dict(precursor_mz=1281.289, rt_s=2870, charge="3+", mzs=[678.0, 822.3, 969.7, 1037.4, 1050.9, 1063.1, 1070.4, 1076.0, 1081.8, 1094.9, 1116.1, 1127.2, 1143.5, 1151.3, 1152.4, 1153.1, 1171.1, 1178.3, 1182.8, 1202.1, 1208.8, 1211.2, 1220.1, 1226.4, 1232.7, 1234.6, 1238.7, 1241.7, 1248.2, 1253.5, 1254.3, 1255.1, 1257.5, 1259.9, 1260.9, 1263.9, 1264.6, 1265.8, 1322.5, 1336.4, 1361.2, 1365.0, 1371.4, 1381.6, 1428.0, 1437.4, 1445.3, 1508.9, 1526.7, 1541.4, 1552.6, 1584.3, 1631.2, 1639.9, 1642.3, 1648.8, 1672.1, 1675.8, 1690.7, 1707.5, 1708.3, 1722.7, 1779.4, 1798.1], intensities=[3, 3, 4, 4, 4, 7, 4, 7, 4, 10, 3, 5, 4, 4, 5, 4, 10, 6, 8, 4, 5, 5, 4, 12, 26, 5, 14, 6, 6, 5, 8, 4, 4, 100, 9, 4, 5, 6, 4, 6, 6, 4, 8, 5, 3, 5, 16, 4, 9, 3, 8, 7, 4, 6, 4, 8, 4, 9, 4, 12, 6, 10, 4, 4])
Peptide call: ALTLFEDYTQEQVDHIVHEM[Oxidation]ALAAMEQHM[Oxidation]PLAK
Match confidence: weak
Could also be: ALTLFEDYTQEQVDHIVHEM[Oxidation]ALAAM[Oxidation]EQHMPLAK, very weak; ALTLFEDYTQEQVDHIVHEMALAAM[Oxidation]EQHM[Oxidation]PLAK, very weak
The doubt is over which residue is modified.
From protein: Aldehyde-alcohol dehydrogenase (C8U37_1337, A0A2T5I843)
Protein's organism: Trichococcus patagoniensis
Precursor neutral mass: 3840.845 Da
Labelled peaks for the first candidate: {"y19++": 1094.9, "y21++": 1202.1, "y25++": 1445.3, "y26++": 1526.7, "y27++": 1584.3, "y28++": 1648.8, "y29++": 1722.7, "b10": 1182.8, "b23++": 1336.4, "b24++": 1371.4, "b25++": 1437.4, "b29++": 1707.5, "b32+++": 1232.7}

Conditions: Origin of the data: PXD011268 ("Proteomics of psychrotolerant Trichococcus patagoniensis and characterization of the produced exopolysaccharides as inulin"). The material is from Trichococcus patagoniensis. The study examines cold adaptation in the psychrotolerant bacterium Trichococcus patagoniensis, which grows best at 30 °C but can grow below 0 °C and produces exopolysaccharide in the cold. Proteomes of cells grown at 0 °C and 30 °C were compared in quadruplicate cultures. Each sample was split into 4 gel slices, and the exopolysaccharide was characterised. Experimental condition: strain: DSM 18806T; material: cells; treatment: growth at 30 °C; extract: French press lysate, in-gel tryptic digest; fraction: gel slice a. Enzymatic digestion was performed using trypsin. Note that the data were acquired on LTQ Orbitrap with CID fragmentation. Low-resolution MS/MS; allow 0.5 m/z on fragment masses.